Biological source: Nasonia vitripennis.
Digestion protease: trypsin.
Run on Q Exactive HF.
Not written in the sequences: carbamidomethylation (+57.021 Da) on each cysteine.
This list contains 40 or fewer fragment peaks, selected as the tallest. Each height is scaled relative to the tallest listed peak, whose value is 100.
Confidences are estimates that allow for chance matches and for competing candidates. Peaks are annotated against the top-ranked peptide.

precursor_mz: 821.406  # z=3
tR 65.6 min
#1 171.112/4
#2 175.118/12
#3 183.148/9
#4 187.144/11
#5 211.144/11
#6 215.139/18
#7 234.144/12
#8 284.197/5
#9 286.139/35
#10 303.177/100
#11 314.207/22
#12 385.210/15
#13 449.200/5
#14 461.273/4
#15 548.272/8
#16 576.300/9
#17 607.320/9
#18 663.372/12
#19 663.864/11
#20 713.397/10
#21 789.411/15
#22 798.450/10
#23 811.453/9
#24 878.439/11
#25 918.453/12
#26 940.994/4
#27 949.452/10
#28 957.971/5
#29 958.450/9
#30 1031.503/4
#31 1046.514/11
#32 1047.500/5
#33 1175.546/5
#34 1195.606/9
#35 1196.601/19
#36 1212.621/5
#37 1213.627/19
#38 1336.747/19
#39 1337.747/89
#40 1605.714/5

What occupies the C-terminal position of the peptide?
Lysine, K.

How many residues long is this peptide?
Residues: 22.

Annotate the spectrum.
* 234.144 = y2
* 461.273 = y4
* 576.300 = y5
* 789.411 = y7
* 918.453 = y8
* 1046.514 = y9
* 1175.546 = y10
* 1605.714 = y14
* 957.971 = y17++
* 286.139 = b3
* 385.210 = b4
* 548.272 = b5
* 949.452 = y17-NH3++

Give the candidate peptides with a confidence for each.
ADVVYPIVNTNTEQENVDNISK
Confidence: 0.99

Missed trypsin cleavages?
No missed cleavages.

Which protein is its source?
Sorbitol dehydrogenase (A0A7M7Q3E8), residues 214 to 235 (not unique: other genes encoding it, 2).

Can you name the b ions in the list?
b3, b4 and b5.

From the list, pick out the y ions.
y2, y4, y5, y7, y8, y9, y10, y14 and y17.